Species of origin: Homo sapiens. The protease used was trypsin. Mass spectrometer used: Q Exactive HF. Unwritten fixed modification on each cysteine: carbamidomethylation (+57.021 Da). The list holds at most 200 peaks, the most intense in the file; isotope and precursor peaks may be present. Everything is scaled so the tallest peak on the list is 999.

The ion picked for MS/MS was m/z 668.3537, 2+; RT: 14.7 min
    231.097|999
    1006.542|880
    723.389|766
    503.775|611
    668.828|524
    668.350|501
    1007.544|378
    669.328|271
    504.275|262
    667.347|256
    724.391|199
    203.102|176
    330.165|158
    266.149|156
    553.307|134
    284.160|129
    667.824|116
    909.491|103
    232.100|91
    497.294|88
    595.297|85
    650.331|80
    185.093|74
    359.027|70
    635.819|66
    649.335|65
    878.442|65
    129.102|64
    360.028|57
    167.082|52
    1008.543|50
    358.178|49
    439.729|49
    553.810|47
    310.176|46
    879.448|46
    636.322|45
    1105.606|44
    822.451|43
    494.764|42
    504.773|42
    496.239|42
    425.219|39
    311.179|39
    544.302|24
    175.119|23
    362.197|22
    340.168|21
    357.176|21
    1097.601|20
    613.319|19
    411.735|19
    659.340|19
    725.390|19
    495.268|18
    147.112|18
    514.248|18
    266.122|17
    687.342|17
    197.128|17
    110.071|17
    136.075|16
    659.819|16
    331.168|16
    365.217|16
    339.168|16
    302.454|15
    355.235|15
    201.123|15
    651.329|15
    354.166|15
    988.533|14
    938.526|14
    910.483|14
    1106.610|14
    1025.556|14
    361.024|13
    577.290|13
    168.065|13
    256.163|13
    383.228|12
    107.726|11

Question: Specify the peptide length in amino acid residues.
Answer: 12 amino acid residues.

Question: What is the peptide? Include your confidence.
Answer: TEVPSVPEHGRK
P(correct): 0.99

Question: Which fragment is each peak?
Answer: 231.097 (b2), 1006.542 (y9), 723.389 (y6), 503.775 (y9++), 668.350 (precursor++), 1007.544 (y9 M+1), 504.275 (y9++ M+1), 724.391 (y6 M+1), 203.102 (a2), 330.165 (b3), 266.149 (int(VPS-H2O)), 553.307 (y10++), 284.160 (int(VPS)), 909.491 (y8), 232.100 (b2 M+1), 497.294 (y4), 595.297 (b11++), 185.093 (int(PS)), 129.102 (y1-H2O), 167.082 (int(PS-H2O)), 1008.543 (y9 M+2), 553.810 (y10++ M+1), 1105.606 (y10), 822.451 (y7), 494.764 (y9-H2O++), 504.773 (y9++ M+2), 496.239 (b5-H2O), 544.302 (y10-H2O++), 362.197 (y6++), 613.319 (b6), 411.735 (y7++), 659.340 (precursor-H2O++), 725.390 (y6 M+2), 495.268 (y9-H2O++ M+1), 147.112 (y1), 514.248 (b5), 197.128 (int(VP)), 110.071 (imm. H), 331.168 (b3 M+1), 988.533 (y9-H2O), 1106.610 (y10 M+1), 383.228 (int(VPSV))

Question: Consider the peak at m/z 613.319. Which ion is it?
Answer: m/z 613.319 is b6: the first 6 residues (TEVPSV), charge 1+.

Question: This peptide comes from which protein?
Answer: Alpha-2-macroglobulin (A2M, P01023), residues 885 to 896.

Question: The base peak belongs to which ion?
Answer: The annotation at m/z 231.097 is b2, which stands for the first 2 residues (TE), charge 1+.

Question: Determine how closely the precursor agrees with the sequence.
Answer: -1.1 ppm, based on a calculated m/z of 668.3544.